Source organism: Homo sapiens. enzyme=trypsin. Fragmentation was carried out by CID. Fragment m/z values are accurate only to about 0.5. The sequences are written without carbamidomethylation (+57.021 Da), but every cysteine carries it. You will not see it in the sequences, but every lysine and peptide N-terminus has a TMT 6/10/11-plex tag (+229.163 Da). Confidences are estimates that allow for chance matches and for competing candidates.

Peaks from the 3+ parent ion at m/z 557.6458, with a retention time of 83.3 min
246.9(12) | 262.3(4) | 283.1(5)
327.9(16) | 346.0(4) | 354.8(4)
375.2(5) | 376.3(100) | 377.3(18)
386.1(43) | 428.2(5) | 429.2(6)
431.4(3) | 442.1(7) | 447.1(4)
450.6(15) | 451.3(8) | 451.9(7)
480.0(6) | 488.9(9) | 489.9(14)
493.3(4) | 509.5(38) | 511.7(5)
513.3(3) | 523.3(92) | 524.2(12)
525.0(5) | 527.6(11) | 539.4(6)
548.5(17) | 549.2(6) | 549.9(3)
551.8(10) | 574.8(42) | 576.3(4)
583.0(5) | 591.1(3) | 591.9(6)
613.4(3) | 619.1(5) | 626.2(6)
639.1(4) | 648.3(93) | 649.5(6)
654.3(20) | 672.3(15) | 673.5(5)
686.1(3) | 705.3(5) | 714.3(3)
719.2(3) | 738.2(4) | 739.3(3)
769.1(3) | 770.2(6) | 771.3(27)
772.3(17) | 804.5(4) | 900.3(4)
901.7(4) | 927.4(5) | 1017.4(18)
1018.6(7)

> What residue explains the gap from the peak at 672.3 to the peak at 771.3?
The distance between the peaks is 99.0, which fits the residue mass of valine (V), 99.1.

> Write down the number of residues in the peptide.
A total of 10 residues.

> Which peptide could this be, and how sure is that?
- SLELVMDMFK - almost certain, 99%

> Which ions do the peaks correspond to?
y1 (376.3), y1 isotope (377.3), b5 2+ (386.1), y5 2+ (450.6), b7 2+ (509.5), y2 (523.3), y2 isotope (524.2), prec-H2O 3+ (551.8), b8 2+ (574.8), b9 2+ (648.3), y3 (654.3), b4 (672.3), b4 isotope (673.5), b5 (771.3), b5 isotope (772.3), y5 (900.3), b7 (1017.4), b7 isotope (1018.6)

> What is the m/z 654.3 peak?
For m/z 654.3, the assignment is y3: the last 3 residues (MFK), charge 1+.